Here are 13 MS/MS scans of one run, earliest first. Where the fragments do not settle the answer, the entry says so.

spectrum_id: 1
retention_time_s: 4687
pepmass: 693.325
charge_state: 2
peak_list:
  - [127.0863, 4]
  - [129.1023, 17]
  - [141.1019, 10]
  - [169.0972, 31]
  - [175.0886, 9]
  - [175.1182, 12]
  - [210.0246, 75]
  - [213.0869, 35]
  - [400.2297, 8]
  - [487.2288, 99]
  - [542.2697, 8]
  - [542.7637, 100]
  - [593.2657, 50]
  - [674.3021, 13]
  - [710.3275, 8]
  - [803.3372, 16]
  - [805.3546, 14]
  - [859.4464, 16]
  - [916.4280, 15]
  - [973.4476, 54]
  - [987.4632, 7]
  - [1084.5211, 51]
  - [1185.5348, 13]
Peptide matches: {"SDVPALQ[+0.9840]NC[+57.0215]PQR": "95%"}
Chemical formula: C56H92N18O21S | Backbone bonds with an ion: 7 of 11 | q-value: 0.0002 | Protein match: Small ribosomal subunit protein uS12 (rpsL, Q88QP0) | Protein positions: 19-30
Annotation:
542.7637 y9++
1084.5211 y9
803.3372 y6
916.4280 y7
674.3021 y5
175.1182 y1
400.2297 y3
987.4632 y8

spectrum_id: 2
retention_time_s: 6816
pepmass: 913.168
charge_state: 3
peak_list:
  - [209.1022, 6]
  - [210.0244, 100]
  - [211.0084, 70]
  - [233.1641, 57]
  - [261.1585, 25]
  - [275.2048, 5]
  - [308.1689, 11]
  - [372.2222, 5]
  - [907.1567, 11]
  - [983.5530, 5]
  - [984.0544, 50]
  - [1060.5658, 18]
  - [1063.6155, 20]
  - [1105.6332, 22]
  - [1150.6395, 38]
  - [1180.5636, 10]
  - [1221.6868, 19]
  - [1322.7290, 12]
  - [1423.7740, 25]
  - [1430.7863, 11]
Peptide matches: {"FLEENAKKPGVVTTASGLQYEVVKK with an M+2 precursor": "45%", "FLEEN[+0.9840]AKKPGVVTTASGLQYEVVKK with an M+1 precursor": "40%"}
Protein match: Peptidyl-prolyl cis-trans isomerase (fklB-II, Q88M60) | Protein positions: 110-134
Annotation for the leading candidate:
233.1641 a2
1150.6395 y10
261.1585 b2
1423.7740 y13
1063.6155 y9
1221.6868 y11
1322.7290 y12
275.2048 y2

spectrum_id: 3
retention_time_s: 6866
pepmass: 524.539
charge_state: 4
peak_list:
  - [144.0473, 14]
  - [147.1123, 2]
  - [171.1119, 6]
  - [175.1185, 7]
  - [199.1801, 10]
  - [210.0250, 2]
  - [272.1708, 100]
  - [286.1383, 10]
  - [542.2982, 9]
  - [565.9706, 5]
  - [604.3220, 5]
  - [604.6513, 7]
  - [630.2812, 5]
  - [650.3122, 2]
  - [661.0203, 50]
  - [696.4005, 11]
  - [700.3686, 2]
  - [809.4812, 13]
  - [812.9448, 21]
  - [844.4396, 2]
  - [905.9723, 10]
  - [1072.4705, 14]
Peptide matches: {"IGIDAPKDVQVHREEIFK with an M+1 precursor": "90%"}
Chemical formula: C94H152N26O28 | Backbone bonds with an ion: 8 of 17 | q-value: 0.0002 | Protein match: Translational regulator CsrA (csrA, Q88G93) | Protein positions: 32-49
Annotation:
661.0203 y17+++
812.9448 y13++
286.1383 internal GID
905.9723 y15++
542.2982 y13+++
604.6513 y15+++ isotope
171.1119 b2
604.3220 y15+++
565.9706 y14+++
147.1123 y1
700.3686 y11++
844.4396 b15++

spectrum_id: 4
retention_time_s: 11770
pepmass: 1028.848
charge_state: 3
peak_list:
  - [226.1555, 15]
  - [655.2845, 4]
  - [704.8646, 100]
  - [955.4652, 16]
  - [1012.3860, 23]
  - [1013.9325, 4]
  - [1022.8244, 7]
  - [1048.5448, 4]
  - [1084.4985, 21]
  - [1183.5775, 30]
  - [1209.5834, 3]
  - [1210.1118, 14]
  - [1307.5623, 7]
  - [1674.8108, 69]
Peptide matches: {"FVGPNDRIVVEAFDDPKVEGVTC[+57.0215]YLSR with an M+2 precursor": "60%", "another sequence or form": "40%"}
Annotation:
704.8646 y12++
1674.8108 b15
1183.5775 y10
1084.4985 y9
955.4652 y8
226.1555 internal PK

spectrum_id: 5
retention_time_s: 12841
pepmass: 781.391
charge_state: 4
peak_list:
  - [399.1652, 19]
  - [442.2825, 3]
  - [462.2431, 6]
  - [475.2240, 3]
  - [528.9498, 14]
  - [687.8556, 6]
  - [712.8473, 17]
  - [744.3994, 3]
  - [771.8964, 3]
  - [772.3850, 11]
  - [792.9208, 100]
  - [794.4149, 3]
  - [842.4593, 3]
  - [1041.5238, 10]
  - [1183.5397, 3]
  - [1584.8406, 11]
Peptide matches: {"YVETVYGEVPDWVPLEENGVKFEAPVR with an M+1 precursor": "60%", "another sequence or form": "40%"}
Annotation:
792.9208 y14++
399.1652 internal PDW
528.9498 y14+++
1584.8406 y14
1041.5238 y18++
687.8556 y12++
475.2240 b4-H2O
744.3994 y13++
842.4593 y15++
442.2825 y4

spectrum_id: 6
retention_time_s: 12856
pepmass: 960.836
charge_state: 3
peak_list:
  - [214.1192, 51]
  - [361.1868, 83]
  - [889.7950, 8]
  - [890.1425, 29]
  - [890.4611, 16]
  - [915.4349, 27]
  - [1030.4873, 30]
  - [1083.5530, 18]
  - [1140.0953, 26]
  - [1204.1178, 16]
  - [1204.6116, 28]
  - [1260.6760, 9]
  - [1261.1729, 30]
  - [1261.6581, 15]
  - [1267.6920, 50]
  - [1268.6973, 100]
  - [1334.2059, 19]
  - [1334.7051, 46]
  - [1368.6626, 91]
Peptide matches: {"NVFLQLNADKIAGKPENIVEN[-17.0265]MINGR": "20%", "NVFLQLNADKIAGKPENIVENMIN[-17.0265]GR": "20%", "another sequence or form": "60%"}
Annotation for the leading candidate:
1368.6626 y12
361.1868 b3
214.1192 b2
1334.7051 y24++ isotope
1204.6116 y22++ isotope
915.4349 y8
1140.0953 y21++
1334.2059 y24++
1083.5530 y20++
1204.1178 y22++
1260.6760 y23++

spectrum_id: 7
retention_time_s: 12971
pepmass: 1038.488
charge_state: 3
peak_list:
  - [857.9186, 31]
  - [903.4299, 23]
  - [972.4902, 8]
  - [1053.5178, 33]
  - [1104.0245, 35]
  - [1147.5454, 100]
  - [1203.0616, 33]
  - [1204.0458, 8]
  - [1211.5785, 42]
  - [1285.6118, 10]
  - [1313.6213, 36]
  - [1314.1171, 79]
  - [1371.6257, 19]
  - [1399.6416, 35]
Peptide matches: {"AELGDGFQSTYIDNLEVQLDGVDDRADR with an M+2 precursor": "90%"}
Chemical formula: C131H203N37O51 | Backbone bonds with an ion: 8 of 27 | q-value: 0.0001 | Protein match: Tim44-like domain-containing protein (PP_5353, Q88C30) | Protein positions: 210-237
Annotation:
1147.5454 y20++
1314.1171 y23++ isotope
1211.5785 y21++
1313.6213 y23++
1104.0245 y19++
1399.6416 y25++
1053.5178 y18++
1203.0616 y21-NH3++
857.9186 y15++
903.4299 y8

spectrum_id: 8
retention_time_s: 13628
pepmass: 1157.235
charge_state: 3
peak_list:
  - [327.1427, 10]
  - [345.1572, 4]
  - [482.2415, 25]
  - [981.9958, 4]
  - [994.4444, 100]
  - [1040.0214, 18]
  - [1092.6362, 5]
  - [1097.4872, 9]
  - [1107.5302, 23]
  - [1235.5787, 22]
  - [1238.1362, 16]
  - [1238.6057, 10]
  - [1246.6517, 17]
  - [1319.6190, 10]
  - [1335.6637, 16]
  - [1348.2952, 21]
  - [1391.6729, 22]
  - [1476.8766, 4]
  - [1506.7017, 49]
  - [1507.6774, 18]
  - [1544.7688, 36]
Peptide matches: {"GTWLNNIISKHPDTTNAVDGVQLPNWDGFMK with an M+1 precursor": "80%", "GTWLN[+0.9840]NIISKHPDTTNAVDGVQLPNWDGFMK": "5%", "another sequence or form": "15%"}
Protein match: ATP-grasp domain-containing protein (PP_2330, Q88KG0) | Protein positions: 209-239
Annotation for the leading candidate:
994.4444 y8
1506.7017 y13
482.2415 y4
1107.5302 y9
1235.5787 y10
1391.6729 y12
1246.6517 b11-H2O
1335.6637 y24++
1238.1362 b23++
327.1427 b3-H2O
345.1572 b3
981.9958 b18++

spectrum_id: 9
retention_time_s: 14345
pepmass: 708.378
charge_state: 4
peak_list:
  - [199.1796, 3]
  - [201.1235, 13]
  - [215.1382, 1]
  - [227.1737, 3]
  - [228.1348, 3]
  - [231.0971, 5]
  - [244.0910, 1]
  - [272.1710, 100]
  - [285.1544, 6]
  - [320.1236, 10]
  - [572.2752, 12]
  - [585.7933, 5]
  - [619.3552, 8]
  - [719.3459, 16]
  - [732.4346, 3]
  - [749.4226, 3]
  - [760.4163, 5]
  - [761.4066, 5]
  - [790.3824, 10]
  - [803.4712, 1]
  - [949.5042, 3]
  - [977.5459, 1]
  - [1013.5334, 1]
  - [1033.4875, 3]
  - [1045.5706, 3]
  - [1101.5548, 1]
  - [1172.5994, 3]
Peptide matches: {"NLMIFGQGAIRC[+57.0215]HPFVLKEMALAGR with an M+1 precursor": "25%", "another sequence or form": "75%"}
Annotation:
228.1348 b2
1045.5706 b10
949.5042 y16++
1013.5334 y18++

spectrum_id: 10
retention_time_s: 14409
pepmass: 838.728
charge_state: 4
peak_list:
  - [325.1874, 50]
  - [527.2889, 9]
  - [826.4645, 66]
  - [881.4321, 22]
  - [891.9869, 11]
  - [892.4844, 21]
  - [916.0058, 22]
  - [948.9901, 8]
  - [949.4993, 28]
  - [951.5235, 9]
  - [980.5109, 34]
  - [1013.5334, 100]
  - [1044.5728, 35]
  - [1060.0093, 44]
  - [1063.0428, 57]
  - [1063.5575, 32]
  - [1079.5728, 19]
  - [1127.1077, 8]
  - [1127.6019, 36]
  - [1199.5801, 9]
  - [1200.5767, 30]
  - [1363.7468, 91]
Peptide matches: {"VAAGDIVSLPVQLSVAPEKLPSTTNEITFILK with an M+1 precursor": "60%", "another sequence or form": "40%"}
Annotation:
1363.7468 y12
826.4645 b9
325.1874 internal PVQ
1044.5728 y19++
916.0058 y16++
951.5235 y17++
527.2889 b6

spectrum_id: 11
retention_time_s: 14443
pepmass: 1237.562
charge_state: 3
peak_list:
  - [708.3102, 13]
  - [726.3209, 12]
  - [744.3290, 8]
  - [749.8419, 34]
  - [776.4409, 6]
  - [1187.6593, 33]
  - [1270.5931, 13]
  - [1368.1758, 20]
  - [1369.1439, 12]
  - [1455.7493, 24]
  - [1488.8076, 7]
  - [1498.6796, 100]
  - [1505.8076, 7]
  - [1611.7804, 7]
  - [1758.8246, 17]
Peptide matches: {"STPNSWAPMSYDPAMNTVFLPMGSSSTDIYGVER with an M+2 precursor": "55%", "another sequence or form": "45%"}
Annotation:
1498.6796 y14
749.8419 y14++
1758.8246 y16
1270.5931 y12
1369.1439 y25++
726.3209 b7-H2O
744.3290 b7
1611.7804 y15

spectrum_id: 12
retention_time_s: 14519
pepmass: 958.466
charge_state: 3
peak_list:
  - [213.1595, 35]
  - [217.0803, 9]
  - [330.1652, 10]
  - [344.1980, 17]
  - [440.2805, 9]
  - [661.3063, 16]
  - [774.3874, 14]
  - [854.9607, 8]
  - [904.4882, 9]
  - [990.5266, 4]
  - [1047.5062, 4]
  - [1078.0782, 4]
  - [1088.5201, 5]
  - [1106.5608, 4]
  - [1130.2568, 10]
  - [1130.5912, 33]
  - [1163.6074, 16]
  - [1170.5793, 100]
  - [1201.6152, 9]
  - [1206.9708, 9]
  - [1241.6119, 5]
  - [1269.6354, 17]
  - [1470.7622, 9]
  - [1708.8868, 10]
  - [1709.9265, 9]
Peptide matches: {"SELYIEQDHLSADAVLQWLADYHR with an M+1 precursor": "85%", "another sequence or form": "15%"}
Chemical formula: C129H190N34O41 | Backbone bonds with an ion: 6 of 23 | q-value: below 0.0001 | Protein match: Glutamyl-tRNA reductase (hemA, Q88PW6) | Protein positions: 53-76
Annotation:
661.3063 y5
774.3874 y6
330.1652 b3
1201.6152 y9
217.0803 b2
1088.5201 y8
1106.5608 b19++

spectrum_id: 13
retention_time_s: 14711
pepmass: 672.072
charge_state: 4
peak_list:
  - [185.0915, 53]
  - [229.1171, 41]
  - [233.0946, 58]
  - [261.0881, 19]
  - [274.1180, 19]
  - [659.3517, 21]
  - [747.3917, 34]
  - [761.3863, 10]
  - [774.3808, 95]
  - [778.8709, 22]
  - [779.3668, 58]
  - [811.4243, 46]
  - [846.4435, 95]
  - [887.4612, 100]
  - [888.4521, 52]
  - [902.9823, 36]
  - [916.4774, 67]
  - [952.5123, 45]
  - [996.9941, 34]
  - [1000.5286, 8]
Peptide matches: {"EMLDWQENGGHLAMAILDLDHFK with an M+2 precursor": "45%", "EMLDWQEN[+0.9840]GGHLAMAILDLDHFK with an M+1 precursor": "10%", "EMVEWQENGGHLAMAILDLDHFK with an M+2 precursor": "5%", "another sequence or form": "40%"}
Annotation for the leading candidate:
887.4612 y7
774.3808 y6
233.0946 a2
659.3517 y5
261.0881 b2
1000.5286 y8

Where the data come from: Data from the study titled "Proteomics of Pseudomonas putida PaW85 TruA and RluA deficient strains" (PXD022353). This one is from Pseudomonas putida KT2440. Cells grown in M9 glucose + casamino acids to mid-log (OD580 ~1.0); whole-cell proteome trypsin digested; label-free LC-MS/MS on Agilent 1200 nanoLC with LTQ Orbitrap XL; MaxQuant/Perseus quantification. Sample details: strain: PaW85 (KT2440 isogenic); material: whole cells; genotype: wild type; medium: M9 glucose + casamino acids; time: mid-log phase. Digestion was done with trypsin. Tandem mass spectra were obtained on LTQ Orbitrap XL.